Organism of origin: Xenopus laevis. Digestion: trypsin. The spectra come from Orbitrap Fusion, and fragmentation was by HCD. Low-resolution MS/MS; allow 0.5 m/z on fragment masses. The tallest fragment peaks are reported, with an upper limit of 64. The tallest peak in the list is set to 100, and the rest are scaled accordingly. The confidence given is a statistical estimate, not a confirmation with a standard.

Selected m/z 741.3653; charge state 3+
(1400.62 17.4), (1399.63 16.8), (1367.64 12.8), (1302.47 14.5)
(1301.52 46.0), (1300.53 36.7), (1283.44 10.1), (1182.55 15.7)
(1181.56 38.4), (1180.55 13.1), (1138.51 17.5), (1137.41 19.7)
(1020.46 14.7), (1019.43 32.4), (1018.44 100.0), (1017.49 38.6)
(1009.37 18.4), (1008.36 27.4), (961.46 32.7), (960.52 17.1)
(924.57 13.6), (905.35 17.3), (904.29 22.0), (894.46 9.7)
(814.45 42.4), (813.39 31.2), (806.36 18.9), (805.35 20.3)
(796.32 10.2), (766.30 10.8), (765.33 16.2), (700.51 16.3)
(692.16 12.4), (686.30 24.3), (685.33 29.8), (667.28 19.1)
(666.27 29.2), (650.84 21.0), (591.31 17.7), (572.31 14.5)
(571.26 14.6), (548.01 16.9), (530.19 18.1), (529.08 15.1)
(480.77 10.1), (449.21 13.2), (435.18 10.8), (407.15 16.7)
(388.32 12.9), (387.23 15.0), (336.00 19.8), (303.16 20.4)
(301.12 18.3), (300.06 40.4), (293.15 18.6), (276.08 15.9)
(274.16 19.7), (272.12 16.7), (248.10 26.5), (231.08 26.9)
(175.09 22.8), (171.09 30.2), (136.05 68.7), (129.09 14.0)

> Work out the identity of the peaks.
y2 = 303.16 | y5 = 666.27 | y6 = 765.33 | y7 = 894.46 | y8 = 1008.36 | y9 = 1137.41 | y10 = 1300.53 | y10²⁺ = 650.84 | y11 = 1399.63 | y11²⁺ = 700.51 | y15²⁺ = 924.57 | b2 = 276.08 | b16²⁺ = 960.52 | y1-H2O = 129.09 | b5-H2O = 529.08 | b5-NH3 = 530.19 | b7-H2O = 805.35 | b8-H2O = 904.29 | a2 = 248.10 | imm(Y) = 136.05 | y8+i = 1009.37 | y9+i = 1138.51 | y11+i = 1400.62

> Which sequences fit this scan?
  QFVGDYLVYENEVTFDRK | 99%

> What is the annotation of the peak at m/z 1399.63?
The ion y11 gives the peak at m/z 1399.63; it corresponds to the last 11 residues (VYENEVTFDRK), charge 1+.

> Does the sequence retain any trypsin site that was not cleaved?
Yes; the enzyme missed 1, after R17.

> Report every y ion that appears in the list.
y2, y5, y6, y7, y8, y9, y10, y11 and y15.